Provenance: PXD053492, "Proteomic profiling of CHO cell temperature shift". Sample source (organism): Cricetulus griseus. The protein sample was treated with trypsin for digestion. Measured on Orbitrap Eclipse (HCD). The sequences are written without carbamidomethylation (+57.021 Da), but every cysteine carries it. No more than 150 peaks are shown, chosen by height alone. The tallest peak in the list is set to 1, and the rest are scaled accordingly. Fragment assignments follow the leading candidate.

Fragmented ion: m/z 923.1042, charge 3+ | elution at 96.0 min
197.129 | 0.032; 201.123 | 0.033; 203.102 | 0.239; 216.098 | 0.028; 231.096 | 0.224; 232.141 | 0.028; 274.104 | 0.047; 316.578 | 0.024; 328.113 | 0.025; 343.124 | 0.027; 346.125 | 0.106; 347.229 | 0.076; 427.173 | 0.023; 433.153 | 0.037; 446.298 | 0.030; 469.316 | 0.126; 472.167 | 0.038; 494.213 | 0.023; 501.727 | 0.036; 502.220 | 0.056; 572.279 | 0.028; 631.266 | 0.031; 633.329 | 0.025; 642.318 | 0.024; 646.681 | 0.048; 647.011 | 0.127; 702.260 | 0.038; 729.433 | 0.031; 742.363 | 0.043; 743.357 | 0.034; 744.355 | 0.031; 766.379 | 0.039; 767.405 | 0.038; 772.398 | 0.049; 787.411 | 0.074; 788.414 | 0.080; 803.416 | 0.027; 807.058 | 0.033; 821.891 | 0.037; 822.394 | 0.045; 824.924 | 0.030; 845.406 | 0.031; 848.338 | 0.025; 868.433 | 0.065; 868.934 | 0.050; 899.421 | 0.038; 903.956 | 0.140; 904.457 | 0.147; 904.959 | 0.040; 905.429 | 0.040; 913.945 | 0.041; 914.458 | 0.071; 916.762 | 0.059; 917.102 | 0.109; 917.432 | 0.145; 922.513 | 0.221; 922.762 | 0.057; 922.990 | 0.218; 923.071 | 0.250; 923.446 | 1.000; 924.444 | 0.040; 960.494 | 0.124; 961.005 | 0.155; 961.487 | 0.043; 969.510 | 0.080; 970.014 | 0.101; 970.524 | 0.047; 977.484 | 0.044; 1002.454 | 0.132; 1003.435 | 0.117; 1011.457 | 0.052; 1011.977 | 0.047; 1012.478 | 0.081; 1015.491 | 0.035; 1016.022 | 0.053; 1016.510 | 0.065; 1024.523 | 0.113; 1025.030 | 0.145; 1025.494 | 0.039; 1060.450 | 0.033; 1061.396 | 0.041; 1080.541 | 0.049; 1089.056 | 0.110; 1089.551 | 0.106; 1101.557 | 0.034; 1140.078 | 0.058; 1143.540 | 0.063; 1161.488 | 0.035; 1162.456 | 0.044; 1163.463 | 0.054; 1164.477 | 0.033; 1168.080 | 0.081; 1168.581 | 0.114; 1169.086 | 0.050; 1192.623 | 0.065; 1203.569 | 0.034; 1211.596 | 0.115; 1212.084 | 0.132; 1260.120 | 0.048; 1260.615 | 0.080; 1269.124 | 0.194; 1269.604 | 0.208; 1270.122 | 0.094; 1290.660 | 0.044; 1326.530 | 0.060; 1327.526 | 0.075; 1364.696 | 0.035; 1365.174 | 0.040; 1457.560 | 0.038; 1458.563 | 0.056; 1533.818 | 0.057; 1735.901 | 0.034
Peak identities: 347.229 y_3, 446.298 y_4, 977.484 y_8, 1192.623 y_10, 1533.818 y_13, 767.405 y_13²⁺, 824.924 y_14²⁺, 1735.901 y_15, 868.433 y_15²⁺, 903.956 y_16²⁺, 960.494 y_17²⁺, 1024.523 y_18²⁺, 1089.056 y_19²⁺, 1168.080 y_21²⁺, 1211.596 y_22²⁺, 1269.124 y_23²⁺, 231.096 b_2, 346.125 b_3, 433.153 b_4, 848.338 b_8, 1016.022 y_18-NH3²⁺, 1080.541 y_19-NH3²⁺, 1260.120 y_23-H2O²⁺, 1260.615 y_23-NH3²⁺, 328.113 b_3-H2O, 472.167 b_5-H2O, 702.260 b_7-H2O, 203.102 a_2, 917.102 precursor-H2O³⁺, 201.123 int LS, 274.104 int ASD, 868.934 y_15²⁺ iso1, 904.457 y_16²⁺ iso1, 904.959 y_16²⁺ iso2, 917.432 precursor-H2O³⁺ iso1, 1025.030 y_18²⁺ iso1, 1089.551 y_19²⁺ iso1, 1168.581 y_21²⁺ iso1, 1169.086 y_21²⁺ iso2
Best match: TEDSGTEQLASDVELSKEESWVSIK, 99%
Formula: C117H187N29O48
Calculated mass: 2766.3083 Da
Intensity explained: 37%
Backbone bonds with an ion: 14 of 24
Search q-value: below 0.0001
Neutral mass: 2766.291 Da
Order not shown by the fragments: T1-E2, G5-T6, V13-L15, S16-K17, E18-W21, S23-K25